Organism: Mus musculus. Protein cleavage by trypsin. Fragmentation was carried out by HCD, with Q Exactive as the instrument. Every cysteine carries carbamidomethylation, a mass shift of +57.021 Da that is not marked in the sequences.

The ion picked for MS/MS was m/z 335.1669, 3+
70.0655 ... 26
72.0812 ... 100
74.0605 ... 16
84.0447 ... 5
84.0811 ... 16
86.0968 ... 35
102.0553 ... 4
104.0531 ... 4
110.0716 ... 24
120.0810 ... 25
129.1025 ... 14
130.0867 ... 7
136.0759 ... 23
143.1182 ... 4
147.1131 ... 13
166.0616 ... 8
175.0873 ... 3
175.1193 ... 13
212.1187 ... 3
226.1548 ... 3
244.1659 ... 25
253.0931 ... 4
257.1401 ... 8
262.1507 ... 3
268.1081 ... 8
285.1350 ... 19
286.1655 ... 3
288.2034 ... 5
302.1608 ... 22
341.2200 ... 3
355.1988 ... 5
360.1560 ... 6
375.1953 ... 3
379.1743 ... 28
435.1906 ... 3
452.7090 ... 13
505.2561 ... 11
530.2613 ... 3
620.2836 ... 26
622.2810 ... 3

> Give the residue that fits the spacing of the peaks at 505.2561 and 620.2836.
The gap amounts to 115.0275; the matching residue is aspartate (D) at residue mass 115.0269.

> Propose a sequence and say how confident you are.
VFHDGCLR
Confidence in the match: 0.99

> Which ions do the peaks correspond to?
72.0812 = imm(V), 86.0968 = imm(L/I), 110.0716 = imm(H), 120.0810 = imm(F), 175.1193 = y1, 253.0931 = int. HD, 257.1401 = int. FH-28, 285.1350 = int. FH, 288.2034 = y2, 379.1743 = y6(2+), 452.7090 = y7(2+), 505.2561 = y4, 620.2836 = y5

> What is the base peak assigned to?
At m/z 72.0812 the ion is imm(V), which denotes the immonium ion of valine.

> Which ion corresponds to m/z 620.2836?
The identity of the m/z 620.2836 peak is y5: the last 5 residues (DGCLR), charge 1+.

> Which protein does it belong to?
PHD finger protein 24 (Phf24, Q80TL4), residues 153 to 160.

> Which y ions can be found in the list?
y1, y2, y4, y5, y6 and y7.